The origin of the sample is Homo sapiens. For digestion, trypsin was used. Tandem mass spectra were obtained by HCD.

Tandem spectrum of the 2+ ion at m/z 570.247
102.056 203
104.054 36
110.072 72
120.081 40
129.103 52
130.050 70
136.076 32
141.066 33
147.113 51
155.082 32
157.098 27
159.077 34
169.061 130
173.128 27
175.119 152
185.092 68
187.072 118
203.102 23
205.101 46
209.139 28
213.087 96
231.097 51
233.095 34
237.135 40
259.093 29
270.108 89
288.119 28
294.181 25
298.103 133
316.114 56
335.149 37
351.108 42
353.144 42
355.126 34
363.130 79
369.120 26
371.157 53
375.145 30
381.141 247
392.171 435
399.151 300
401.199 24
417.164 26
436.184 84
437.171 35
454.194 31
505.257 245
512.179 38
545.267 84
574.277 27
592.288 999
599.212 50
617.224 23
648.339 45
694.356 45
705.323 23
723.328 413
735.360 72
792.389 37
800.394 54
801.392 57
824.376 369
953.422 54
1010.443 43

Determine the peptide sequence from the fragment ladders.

Neutral precursor mass: 1138.479 Da, from m/z 570.247 at charge 2+.

y ions in order from the C-terminus, measured from water plus a proton (19.018):
y1 175.119: +156.101 = R
y2 335.149: +160.030 = C(+57.02)
y3 392.171: +57.022 = G
y4 505.257: +113.086 = L/I
y5 592.288: +87.031 = S
y6 723.328: +131.040 = M
y7 824.376: +101.048 = T
y8 953.422: +129.046 = E
y9 1010.443: +57.021 = G
How far from the last y ion to MH+? 129.04 = E

b ions read from the N-terminal end; the starting point is a proton (1.007):
b? 187.072: +186.065 = a gap, perhaps W, or A + D, or E + G
b? 316.114: +129.042 = E
b? 417.164: +101.050 = T

The peptide comes out as EGETMSLGC(cam)R, calculated mass 1138.475 Da. The steps do not tell L from I, so the letters chosen there are not shown by the ladders.

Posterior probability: 99%
Ions assigned: 592.29 y5; 392.17 y3; 723.33 y6; 824.38 y7; 399.15 b4-H2O; 505.26 y4; 102.06 a1; 175.12 y1; 298.10 b3-H2O; 169.06 b2-H2O; 187.07 b2; 213.09 internal ET-H2O; 316.11 b3; 953.42 y8; 231.10 internal ET; 205.10 internal TM-CO; 1010.44 y9; 335.15 y2; 104.05 imm(M); 159.08 a2; 233.10 internal TM; 375.15 y3-NH3; 288.12 a3; 574.28 y5-H2O; 417.16 b4; 705.32 y6-H2O; 617.22 b6-H2O; 203.10 internal ET-CO